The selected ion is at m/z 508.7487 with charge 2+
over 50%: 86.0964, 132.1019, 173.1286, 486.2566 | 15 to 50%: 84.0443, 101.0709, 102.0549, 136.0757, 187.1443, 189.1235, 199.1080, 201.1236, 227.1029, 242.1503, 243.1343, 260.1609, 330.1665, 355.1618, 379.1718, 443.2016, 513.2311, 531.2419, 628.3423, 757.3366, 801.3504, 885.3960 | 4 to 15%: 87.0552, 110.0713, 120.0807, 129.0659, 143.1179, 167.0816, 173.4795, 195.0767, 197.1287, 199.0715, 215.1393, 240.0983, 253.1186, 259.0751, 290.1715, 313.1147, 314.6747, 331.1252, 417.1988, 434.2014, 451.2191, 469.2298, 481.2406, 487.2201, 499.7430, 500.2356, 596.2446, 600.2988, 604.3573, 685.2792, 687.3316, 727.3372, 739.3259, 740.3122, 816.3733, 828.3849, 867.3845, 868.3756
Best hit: SLESNPEQL - very high, 99%
Formula: C42H69N11O18
Calculated monoisotopic mass: 1015.4822 Da
Error: +0.6 ppm
Matched intensity: 73%
Protein: Helicase MOV-10 (MOV10, Q9HCE1)
Organism: Homo sapiens
Precursor neutral mass: 1015.483 Da
Fragment ions: immonium E-H2O at 84.0443, immonium L/I at 86.0964, immonium N at 87.0552, immonium Q at 101.0709, immonium E at 102.0549, y1+ at 132.1019, a2+ at 173.1286, internal PE-CO at 199.1080, b2+ at 201.1236, internal PE at 227.1029, y2-H2O+ at 242.1503, y2-NH3+ at 243.1343, y2+ at 260.1609, internal ESN-H2O at 313.1147, b3+ at 330.1665, internal ESN at 331.1252, internal PEQ at 355.1618, b4+ at 417.1988, y4-NH3+ at 469.2298, y4+ at 486.2566, precursor-H2O++ at 499.7430, precursor-NH3++ at 500.2356, b5-H2O+ at 513.2311, b5+ at 531.2419, y5+ at 600.2988, y6+ at 687.3316, b7-H2O+ at 739.3259, b7-NH3+ at 740.3122, b7+ at 757.3366, y7+ at 816.3733, b8-H2O+ at 867.3845, b8-NH3+ at 868.3756, b8+ at 885.3960

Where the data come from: Material from Homo sapiens was analysed. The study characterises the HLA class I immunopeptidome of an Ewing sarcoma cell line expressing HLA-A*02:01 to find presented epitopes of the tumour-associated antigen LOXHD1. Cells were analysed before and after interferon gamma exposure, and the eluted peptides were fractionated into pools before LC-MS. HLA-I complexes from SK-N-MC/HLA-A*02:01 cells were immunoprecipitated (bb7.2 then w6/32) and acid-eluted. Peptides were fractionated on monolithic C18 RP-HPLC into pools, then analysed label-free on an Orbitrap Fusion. The sample: run type: fraction series; strain: SK-N-MC expressing HLA-A*02:01; material: cells; health: Ewing sarcoma; treatment: interferon gamma; dose: 100 IU/mL; time: 24 h; extract: HLA class I peptides (bb7.2 immunoprecipitation); fraction: 4. Enzyme: none (no digestion step). For these measurements the instrument was Orbitrap Fusion and fragmentation was done by HCD.